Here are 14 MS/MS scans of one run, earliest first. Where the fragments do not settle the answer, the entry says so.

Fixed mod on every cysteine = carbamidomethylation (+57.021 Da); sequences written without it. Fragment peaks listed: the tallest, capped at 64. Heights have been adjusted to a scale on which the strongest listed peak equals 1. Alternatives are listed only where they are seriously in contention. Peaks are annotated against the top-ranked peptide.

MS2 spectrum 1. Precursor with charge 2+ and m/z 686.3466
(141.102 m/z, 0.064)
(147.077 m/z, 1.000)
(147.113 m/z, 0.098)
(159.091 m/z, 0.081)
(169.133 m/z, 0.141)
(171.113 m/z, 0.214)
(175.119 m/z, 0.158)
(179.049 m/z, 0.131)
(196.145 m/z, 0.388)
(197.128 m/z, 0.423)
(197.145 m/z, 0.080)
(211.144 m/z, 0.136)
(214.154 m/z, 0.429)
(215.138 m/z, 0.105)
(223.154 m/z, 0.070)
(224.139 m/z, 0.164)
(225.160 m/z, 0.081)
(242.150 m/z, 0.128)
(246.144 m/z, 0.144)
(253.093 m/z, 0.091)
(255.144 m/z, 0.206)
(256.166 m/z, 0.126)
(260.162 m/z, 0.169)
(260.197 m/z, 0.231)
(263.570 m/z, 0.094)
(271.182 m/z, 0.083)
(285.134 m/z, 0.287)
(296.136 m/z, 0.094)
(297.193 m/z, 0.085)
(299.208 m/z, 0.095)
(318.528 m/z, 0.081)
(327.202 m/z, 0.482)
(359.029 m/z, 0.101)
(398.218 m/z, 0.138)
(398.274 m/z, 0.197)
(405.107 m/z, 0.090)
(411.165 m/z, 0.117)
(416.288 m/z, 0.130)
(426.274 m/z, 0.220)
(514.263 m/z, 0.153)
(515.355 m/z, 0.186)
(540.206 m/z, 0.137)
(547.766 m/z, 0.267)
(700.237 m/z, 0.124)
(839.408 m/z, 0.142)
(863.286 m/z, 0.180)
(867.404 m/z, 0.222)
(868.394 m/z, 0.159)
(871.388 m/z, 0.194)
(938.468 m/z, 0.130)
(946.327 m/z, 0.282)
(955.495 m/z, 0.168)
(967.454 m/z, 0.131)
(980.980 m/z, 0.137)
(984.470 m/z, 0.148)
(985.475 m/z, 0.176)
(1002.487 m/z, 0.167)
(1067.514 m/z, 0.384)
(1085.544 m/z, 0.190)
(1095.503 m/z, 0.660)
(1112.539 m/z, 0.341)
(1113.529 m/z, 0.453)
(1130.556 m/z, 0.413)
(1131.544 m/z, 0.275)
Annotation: no assignments
Assignment: none found

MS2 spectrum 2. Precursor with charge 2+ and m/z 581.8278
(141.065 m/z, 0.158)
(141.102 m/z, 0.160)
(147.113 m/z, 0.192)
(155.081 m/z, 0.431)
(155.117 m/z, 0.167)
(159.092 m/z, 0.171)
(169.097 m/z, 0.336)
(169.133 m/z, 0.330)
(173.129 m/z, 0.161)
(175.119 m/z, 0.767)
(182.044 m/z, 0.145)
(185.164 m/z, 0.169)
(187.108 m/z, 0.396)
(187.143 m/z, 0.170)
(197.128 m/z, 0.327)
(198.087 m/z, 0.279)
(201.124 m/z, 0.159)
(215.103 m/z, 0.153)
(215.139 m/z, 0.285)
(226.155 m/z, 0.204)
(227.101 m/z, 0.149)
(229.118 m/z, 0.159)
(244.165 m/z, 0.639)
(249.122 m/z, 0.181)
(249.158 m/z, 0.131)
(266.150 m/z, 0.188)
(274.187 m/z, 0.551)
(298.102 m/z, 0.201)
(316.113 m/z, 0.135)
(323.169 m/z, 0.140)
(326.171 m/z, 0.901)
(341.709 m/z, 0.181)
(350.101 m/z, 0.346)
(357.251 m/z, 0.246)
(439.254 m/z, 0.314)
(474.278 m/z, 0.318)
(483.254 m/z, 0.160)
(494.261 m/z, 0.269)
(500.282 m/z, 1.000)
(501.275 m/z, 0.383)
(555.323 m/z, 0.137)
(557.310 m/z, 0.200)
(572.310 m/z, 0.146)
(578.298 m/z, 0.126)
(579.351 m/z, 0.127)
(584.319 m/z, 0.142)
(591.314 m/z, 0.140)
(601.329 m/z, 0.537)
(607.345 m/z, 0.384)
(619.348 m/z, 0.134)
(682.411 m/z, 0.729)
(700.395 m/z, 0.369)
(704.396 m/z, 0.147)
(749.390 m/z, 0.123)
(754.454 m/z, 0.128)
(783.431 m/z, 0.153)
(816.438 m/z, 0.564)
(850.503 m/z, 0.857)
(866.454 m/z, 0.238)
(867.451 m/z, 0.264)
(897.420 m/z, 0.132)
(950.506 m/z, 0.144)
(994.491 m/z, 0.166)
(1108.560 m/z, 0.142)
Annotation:
141.065,b2-H2O
147.113,y1
198.087,b3-H2O
226.155,y2-H2O
244.165,y2
266.150,internal PPA
323.169,internal GPPA
326.171,internal PVE
341.709,y6++
357.251,y3
439.254,internal PVEL
474.278,y9++
494.261,internal PAPVE
578.298,b7
591.314,internal PPAPVE
607.345,internal PAPVEL
682.411,y6
850.503,y8
Assignment: ASGPPAPVELPK - 0.99

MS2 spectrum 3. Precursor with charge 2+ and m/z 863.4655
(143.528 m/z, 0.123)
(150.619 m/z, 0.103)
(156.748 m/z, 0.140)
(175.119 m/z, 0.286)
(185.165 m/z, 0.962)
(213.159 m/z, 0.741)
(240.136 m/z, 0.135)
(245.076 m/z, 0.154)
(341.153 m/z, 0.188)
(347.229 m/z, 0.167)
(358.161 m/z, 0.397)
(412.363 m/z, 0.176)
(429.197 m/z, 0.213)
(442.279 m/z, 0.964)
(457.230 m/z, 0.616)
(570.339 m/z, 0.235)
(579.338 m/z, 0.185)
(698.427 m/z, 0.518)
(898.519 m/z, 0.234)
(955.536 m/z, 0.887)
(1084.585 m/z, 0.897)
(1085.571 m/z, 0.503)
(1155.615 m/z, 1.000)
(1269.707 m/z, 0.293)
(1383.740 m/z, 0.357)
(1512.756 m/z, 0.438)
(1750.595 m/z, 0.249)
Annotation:
175.119,y1
185.165,a2
213.159,b2
245.076,internal ED
358.161,internal IED
429.197,internal EDLA
442.279,y4
457.230,b4
570.339,y5
698.427,y6
898.519,y8
955.536,y9
1084.585,y10
1155.615,y11
1383.740,y13
1512.756,y14
Assignment: VIEDLAEGAEKQPLGR via the M+1 peak - 0.99

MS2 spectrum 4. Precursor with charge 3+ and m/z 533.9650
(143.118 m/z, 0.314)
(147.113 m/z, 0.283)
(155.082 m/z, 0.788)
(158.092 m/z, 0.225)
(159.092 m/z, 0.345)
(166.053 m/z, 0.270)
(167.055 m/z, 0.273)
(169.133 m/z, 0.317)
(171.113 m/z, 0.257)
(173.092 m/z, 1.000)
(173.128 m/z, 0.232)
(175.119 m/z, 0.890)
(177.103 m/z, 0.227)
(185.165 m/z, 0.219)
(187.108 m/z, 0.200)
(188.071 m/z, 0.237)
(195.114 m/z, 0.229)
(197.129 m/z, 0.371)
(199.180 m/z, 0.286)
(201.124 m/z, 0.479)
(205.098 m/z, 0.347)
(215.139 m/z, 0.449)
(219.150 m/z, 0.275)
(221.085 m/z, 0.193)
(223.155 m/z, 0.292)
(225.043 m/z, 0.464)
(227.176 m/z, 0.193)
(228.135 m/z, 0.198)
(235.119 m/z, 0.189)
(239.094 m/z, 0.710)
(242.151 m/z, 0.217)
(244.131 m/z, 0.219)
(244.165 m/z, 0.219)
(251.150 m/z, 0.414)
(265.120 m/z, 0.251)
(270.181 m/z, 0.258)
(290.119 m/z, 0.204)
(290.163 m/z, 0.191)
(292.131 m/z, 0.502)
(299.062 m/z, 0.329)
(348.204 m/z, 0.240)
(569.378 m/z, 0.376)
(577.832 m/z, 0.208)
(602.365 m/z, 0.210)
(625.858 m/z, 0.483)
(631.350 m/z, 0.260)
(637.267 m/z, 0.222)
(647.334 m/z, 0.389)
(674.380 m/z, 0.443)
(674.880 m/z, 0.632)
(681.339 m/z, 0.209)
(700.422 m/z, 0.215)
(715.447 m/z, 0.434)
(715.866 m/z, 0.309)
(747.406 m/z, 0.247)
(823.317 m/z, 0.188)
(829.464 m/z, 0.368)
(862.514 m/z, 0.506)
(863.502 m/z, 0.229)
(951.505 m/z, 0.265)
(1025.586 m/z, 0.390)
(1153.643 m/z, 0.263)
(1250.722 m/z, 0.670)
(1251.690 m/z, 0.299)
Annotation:
155.082,b2
158.092,y1-NH3
175.119,y1
602.365,y5
625.858,y11++
674.380,y12++
674.880,y12++ isotope
715.447,y6
862.514,y7
1153.643,y10
Assignment: GPPPPGPHFIQTVVR via the M+1 peak - 0.99

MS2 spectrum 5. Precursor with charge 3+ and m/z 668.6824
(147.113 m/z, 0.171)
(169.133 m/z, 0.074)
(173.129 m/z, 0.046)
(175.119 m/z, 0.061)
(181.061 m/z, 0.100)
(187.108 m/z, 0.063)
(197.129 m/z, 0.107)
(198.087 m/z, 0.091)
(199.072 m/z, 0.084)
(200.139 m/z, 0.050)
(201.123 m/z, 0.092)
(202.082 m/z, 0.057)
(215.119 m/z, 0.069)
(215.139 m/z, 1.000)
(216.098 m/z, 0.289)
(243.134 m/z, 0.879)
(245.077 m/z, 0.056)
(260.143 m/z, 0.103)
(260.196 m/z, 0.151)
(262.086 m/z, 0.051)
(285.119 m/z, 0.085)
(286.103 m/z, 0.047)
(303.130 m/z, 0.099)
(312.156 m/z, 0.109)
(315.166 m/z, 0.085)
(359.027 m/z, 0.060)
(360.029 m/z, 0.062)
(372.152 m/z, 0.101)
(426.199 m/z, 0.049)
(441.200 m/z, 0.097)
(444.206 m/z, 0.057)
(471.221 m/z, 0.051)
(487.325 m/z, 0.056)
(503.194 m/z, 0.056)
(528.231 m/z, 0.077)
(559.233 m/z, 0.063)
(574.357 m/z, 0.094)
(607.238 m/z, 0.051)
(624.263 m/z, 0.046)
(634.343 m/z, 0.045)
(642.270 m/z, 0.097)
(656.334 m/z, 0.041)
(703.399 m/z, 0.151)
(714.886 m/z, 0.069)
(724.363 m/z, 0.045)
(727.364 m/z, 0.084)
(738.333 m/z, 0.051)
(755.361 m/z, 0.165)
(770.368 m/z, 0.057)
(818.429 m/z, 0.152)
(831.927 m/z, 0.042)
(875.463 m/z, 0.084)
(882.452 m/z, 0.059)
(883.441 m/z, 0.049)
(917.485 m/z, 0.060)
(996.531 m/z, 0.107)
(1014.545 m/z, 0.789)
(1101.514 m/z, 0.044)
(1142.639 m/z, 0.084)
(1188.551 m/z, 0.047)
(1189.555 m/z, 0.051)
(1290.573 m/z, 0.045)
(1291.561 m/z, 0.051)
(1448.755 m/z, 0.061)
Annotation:
147.113,y1
169.133,internal PV-CO
187.108,internal VS
197.129,internal PV
198.087,internal SQ-H2O
202.082,internal SN
215.139,a2
216.098,internal SQ
243.134,b2
245.077,internal DE
260.143,internal MK
260.196,y2
285.119,internal SQS-H2O
303.130,internal SQS
312.156,internal PVD
315.166,internal VSQ
441.200,internal PVDE
444.206,internal EVSQ
487.325,y4
528.231,internal PVDES
574.357,y5
642.270,internal PVDESN
703.399,y6
818.429,y7
831.927,y15++
917.485,y8
996.531,y9-H2O
1014.545,y9
1142.639,y10
Assignment: LEVSQSSMKPVDESNLLK - 0.99

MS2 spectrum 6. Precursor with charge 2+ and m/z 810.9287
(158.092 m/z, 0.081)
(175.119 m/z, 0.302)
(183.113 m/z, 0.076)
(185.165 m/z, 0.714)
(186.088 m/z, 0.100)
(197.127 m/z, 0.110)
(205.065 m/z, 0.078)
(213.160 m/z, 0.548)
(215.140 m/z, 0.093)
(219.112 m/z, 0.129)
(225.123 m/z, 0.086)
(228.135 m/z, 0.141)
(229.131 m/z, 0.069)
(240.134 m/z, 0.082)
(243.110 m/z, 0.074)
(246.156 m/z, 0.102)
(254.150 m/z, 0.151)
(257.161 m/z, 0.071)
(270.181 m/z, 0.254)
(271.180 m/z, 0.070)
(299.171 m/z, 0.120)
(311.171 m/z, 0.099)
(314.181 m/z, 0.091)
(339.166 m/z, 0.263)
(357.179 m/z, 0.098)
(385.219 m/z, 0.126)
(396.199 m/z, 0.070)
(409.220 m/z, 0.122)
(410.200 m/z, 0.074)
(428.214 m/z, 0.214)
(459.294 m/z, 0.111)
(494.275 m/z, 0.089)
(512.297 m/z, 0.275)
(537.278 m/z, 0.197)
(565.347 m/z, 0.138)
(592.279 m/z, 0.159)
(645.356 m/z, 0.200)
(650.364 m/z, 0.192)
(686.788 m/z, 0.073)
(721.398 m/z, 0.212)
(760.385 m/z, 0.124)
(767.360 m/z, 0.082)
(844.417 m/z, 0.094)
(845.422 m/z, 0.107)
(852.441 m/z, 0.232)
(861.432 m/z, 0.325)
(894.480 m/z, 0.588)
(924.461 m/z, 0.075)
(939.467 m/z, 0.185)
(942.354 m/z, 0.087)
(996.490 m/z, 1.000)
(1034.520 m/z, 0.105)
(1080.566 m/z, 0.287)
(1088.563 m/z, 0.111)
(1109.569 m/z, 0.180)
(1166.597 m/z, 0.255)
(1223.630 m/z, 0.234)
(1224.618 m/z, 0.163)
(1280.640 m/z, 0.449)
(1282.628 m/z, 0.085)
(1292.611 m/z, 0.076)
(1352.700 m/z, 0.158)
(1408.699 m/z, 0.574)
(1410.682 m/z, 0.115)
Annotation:
158.092,y1-NH3
175.119,y1
185.165,a2
186.088,internal GAG
213.160,b2
228.135,internal VGA
229.131,y2-NH3
243.110,internal GAGG
246.156,y2
270.181,b3
409.220,y3
494.275,b7-H2O
537.278,y4
650.364,y5
721.398,y6
852.441,y7
939.467,y8
996.490,y9
1109.569,y10
1166.597,y11
1223.630,y12
1280.640,y13
1408.699,y15
Assignment: IVGAGGGLGSMAIQYAR - 0.99

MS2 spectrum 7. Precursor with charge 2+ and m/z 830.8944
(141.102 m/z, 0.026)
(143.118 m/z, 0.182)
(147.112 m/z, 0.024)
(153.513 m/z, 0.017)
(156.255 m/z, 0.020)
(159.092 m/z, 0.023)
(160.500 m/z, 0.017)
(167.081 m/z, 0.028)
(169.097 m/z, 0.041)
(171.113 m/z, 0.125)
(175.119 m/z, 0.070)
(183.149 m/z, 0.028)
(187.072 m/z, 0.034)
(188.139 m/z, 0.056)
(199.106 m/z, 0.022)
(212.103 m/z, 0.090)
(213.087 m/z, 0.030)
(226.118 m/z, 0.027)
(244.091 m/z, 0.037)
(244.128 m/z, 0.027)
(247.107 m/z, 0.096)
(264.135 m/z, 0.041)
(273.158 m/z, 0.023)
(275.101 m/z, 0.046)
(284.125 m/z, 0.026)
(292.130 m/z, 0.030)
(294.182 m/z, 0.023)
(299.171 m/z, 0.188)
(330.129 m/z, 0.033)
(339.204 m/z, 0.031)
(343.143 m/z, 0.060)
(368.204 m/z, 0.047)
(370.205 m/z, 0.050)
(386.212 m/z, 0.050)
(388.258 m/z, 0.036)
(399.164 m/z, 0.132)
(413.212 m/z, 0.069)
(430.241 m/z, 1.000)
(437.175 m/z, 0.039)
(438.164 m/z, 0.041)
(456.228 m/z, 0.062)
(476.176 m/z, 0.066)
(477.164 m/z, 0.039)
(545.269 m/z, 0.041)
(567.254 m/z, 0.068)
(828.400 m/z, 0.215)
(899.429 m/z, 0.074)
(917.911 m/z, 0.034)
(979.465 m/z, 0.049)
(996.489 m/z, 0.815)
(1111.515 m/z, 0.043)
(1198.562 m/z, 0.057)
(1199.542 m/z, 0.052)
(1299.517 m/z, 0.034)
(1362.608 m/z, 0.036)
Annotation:
141.102,internal PA-CO
143.118,a2
159.092,W immonium
169.097,internal PA
171.113,b2
175.119,y1
199.106,internal PT
213.087,internal DP
264.135,internal QY-CO
284.125,internal DPA
292.130,internal QY
299.171,b3
399.164,internal PWD
413.212,y4-NH3
430.241,y4
545.269,y5
567.254,internal PAPWD
828.400,y7
899.429,y8
979.465,y9-NH3
996.489,y9
1111.515,y10
Assignment: GLQYSDPAPWDPTGR via the M+1 peak - 0.99

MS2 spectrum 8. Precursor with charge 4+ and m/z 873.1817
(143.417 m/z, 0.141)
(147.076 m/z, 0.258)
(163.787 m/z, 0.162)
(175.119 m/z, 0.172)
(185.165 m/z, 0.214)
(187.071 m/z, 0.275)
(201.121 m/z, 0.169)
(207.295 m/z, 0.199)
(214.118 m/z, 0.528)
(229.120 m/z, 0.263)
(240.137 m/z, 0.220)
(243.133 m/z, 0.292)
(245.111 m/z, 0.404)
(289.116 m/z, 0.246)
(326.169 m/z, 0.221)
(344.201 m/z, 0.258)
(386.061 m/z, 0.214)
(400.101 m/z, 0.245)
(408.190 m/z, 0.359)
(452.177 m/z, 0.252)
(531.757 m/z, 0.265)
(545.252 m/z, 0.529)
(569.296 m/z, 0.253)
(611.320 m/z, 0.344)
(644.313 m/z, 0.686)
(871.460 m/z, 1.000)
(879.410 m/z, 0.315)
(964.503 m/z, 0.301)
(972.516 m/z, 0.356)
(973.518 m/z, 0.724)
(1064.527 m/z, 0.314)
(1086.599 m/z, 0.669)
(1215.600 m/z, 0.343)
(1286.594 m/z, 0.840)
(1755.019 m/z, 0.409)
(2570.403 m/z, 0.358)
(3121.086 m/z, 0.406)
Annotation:
147.076,a2
289.116,b3
408.190,y3
452.177,b4
545.252,y4
644.313,y5
1215.600,b21++
1286.594,y11
Assignment: SSNYVNVIVADKQEHLQYLPMEDAVVHCTK via the M+2 peak - 0.60

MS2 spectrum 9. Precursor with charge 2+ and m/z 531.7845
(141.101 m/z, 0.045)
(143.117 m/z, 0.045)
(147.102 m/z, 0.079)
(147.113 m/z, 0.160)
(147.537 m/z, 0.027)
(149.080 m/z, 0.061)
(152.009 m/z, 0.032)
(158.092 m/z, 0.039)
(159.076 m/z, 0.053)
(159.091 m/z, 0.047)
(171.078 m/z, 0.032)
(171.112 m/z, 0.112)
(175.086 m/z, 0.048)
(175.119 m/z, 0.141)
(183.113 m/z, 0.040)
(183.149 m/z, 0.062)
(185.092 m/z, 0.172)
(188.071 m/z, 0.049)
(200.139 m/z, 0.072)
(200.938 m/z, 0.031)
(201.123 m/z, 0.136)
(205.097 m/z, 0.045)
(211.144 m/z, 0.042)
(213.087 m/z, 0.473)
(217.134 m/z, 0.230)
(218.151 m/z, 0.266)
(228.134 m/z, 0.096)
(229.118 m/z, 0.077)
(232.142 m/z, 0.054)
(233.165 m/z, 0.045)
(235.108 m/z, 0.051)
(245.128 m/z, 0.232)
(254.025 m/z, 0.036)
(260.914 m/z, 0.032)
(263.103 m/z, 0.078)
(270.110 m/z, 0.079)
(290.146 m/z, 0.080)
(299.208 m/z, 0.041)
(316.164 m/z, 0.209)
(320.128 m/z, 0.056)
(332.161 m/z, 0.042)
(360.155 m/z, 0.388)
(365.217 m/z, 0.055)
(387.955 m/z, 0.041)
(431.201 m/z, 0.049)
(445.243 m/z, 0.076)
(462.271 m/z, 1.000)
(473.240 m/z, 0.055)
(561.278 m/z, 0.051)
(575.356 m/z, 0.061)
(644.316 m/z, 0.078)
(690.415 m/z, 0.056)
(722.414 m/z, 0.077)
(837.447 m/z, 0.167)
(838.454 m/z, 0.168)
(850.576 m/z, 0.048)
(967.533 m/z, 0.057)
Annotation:
147.113,y1
200.139,y2-H2O
201.123,y2-NH3
218.151,y2
316.164,internal PFA
360.155,internal PDF
365.217,y3
445.243,y4-NH3
462.271,y4
473.240,internal PDFI
575.356,y5
722.414,y6
837.447,y7
838.454,y7 isotope
Assignment: GAPDFIPFAK - 0.99

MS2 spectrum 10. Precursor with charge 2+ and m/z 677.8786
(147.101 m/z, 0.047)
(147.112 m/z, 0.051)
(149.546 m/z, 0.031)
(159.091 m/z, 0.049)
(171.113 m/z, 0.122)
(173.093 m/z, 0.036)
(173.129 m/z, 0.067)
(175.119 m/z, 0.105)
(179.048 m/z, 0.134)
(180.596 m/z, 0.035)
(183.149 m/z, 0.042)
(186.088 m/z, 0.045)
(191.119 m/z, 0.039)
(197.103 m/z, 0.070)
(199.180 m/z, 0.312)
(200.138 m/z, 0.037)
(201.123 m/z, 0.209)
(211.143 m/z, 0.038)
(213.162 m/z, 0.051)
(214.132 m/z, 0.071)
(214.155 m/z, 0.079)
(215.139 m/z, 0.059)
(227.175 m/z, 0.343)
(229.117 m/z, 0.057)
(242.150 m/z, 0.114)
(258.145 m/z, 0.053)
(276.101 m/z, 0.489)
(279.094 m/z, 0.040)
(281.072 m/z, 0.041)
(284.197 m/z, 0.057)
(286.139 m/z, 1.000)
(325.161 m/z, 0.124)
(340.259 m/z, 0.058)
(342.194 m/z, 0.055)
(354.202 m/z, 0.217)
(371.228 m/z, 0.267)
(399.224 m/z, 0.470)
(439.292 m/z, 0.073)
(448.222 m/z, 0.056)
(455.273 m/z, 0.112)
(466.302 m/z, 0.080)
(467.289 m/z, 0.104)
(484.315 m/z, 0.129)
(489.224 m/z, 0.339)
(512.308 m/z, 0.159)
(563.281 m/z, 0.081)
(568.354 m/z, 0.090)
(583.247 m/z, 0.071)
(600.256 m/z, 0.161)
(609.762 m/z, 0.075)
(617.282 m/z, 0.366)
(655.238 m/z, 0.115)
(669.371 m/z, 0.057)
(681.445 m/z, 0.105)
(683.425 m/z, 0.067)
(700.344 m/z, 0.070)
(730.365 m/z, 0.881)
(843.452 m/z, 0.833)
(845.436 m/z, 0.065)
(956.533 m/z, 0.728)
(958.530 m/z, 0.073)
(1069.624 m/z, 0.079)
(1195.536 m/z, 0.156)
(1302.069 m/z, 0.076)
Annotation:
171.113,b2
179.048,y1
186.088,internal QG
199.180,internal IL-CO
201.123,internal DI-CO
214.132,internal GR
214.155,internal LQ-CO
227.175,internal IL
229.117,internal DI
242.150,internal LQ
258.145,a3
276.101,y2
286.139,b3
340.259,internal ILI
371.228,a4
399.224,b4
455.273,internal LQGR
484.315,a5
489.224,y4
512.308,b5
600.256,y5-NH3
617.282,y5
669.371,precursor-NH3++
730.365,y6
843.452,y7
956.533,y8
1069.624,y9
Assignment: LGDILILQGRPC - 0.99

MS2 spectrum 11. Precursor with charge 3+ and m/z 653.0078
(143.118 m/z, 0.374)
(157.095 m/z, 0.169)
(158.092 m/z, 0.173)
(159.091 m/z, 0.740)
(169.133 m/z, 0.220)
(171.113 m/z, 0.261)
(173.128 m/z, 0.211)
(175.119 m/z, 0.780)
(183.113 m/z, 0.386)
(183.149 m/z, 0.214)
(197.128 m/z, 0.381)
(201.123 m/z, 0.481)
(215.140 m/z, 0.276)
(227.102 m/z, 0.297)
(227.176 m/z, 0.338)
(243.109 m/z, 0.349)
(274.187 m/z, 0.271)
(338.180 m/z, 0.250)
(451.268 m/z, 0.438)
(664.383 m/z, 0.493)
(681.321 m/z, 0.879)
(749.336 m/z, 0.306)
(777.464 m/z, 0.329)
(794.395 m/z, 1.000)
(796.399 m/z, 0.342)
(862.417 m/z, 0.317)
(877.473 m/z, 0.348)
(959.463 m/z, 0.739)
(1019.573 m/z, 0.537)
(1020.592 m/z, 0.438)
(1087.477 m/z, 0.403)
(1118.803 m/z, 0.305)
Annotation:
158.092,y1-NH3
159.091,W immonium
175.119,y1
227.176,b2
338.180,y2
451.268,y3
681.321,y5
794.395,y6
Assignment: LINHPEASWILDDIYR via the M+2 peak - 0.90

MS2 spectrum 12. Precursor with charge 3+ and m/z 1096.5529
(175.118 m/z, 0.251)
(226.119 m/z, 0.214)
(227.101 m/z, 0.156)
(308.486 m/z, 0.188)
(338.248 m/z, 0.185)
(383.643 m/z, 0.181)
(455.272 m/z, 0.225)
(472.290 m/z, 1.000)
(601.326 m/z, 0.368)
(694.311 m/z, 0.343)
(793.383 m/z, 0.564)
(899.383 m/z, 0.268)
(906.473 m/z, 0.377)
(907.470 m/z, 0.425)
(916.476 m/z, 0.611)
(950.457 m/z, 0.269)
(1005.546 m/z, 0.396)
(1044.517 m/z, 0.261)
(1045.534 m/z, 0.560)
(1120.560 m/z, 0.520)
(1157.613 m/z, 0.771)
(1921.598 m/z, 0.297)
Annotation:
175.118,y1
227.101,internal PE
472.290,y4
601.326,y5
694.311,b6
793.383,b7
906.473,b8
907.470,b8 isotope
916.476,y8
1005.546,b9
1044.517,y9
1120.560,b10
1157.613,y10
Assignment: VEAEQHVLVDPEDEGIQQILQSEVEPSLR via the M+1 peak - 0.90

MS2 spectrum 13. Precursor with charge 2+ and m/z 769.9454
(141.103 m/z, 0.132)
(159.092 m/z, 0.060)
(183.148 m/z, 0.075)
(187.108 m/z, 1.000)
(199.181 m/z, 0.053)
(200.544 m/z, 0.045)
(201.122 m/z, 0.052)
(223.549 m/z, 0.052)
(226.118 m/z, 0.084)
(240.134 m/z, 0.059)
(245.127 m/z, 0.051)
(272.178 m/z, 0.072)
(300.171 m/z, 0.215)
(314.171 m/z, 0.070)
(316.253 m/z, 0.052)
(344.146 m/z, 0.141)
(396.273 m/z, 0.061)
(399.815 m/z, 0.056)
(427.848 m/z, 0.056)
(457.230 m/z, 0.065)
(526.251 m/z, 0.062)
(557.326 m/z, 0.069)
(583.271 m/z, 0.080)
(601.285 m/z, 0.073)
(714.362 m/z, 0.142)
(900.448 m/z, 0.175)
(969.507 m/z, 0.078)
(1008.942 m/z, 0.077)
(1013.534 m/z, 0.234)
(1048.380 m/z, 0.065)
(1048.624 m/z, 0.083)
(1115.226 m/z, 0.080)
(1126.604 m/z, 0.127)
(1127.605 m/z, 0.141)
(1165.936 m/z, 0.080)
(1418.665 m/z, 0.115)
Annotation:
159.092,W immonium
187.108,y2
272.178,a2
300.171,b2
344.146,internal DDL
457.230,internal DDLI
900.448,b7
1013.534,b8
1126.604,b9
1127.605,b9 isotope
Assignment: IWLEKDDLIILPA - 0.85

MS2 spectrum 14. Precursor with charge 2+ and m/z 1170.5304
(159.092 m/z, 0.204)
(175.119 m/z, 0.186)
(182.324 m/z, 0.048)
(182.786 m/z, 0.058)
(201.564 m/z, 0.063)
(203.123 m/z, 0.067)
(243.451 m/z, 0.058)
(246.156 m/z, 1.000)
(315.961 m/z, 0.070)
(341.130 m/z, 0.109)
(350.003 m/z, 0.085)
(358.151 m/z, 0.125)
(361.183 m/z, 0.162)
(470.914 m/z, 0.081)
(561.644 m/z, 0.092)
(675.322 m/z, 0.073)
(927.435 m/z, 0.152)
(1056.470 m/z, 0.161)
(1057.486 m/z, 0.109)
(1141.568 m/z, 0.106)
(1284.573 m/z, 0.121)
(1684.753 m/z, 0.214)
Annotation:
159.092,W immonium
175.119,y1
246.156,y2
358.151,internal NWG
361.183,y3
927.435,y8
1056.470,b10
1284.573,b12
1684.753,y15
Assignment: ANWGNIGDEVIDEGFNFTN(deam)AR - 0.90

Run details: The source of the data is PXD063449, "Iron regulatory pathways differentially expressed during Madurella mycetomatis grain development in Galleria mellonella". Sample organism: Madurella mycetomatis. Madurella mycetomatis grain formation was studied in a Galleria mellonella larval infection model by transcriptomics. Conditions of this sample: strain: MM55; material: mycelia; treatment: iron limitation; time: 7 days; medium: iron-deplete yeast nitrogen base with glucose and glutamine, pH 6.5; extract: SDS lysate, FASP tryptic digest. Cleaved with trypsin. How were the spectra acquired? On Q Exactive, using HCD.